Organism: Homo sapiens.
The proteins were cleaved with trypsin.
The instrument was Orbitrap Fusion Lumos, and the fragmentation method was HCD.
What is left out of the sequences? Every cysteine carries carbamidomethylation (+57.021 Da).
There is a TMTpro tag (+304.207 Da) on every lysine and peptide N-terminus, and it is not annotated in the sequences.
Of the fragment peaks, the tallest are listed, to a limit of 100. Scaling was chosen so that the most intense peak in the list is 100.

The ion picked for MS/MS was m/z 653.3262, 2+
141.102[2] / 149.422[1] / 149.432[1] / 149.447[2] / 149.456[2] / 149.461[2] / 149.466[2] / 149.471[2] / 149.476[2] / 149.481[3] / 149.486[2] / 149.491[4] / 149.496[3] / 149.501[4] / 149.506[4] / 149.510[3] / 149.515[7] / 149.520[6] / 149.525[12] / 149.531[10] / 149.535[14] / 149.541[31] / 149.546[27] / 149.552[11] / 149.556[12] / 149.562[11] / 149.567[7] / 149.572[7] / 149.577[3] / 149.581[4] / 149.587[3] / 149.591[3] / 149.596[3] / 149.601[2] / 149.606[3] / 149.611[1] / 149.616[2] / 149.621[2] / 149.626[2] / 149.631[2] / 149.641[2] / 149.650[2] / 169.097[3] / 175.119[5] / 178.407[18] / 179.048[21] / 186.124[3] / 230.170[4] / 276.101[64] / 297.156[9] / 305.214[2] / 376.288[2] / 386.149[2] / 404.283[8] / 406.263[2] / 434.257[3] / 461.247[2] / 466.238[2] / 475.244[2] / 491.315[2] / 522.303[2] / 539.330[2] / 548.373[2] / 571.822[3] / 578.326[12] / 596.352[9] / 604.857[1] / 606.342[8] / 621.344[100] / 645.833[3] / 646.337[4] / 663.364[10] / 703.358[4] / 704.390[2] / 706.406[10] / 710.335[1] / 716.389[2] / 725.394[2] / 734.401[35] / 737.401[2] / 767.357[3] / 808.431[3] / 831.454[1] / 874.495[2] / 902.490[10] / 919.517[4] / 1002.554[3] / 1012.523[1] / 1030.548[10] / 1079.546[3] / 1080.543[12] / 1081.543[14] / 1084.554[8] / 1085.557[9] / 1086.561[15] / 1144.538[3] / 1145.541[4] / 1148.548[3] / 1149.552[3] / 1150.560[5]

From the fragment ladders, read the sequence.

Converting the precursor at m/z 653.3262 (2+) to neutral mass gives 1304.638 Da.

Stepping through the b ions from the N-terminus, beginning from a proton (1.007):
b1 404.283: +403.276 = V with the terminal +304.21
b2 491.315: +87.032 = S
b3 606.342: +115.027 = D
b4 663.364: +57.022 = G
b5 734.401: +71.037 = A
b6 831.454: +97.053 = P
b7 902.490: +71.036 = A
b8 1030.548: +128.058 = Q
From: last b ion; to: whole peptide (MH+ - H2O); difference: 257.09 = possibly C(+57.02) + P, or E + Q

From these steps alone: VSDGAPAQ(257.09 Da).

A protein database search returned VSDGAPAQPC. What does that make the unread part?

Gap 257.09 -> PC[Carbamidomethyl] (257.083)
Peptide mass: 1304.636 Da (calculated).

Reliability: near certain
Peak labels: y1 (179.048); y2 (276.101); internal PAQ (297.156); whole tag (305.214); a1 (376.288); y3-H2O (386.149); b1 (404.283); b2 (491.315); b3 (606.342); b4 (663.364); a5 (706.406); b5-H2O (716.389); b5 (734.401); b6 (831.454); a7 (874.495); b7 (902.490); a8 (1002.554); b8 (1030.548)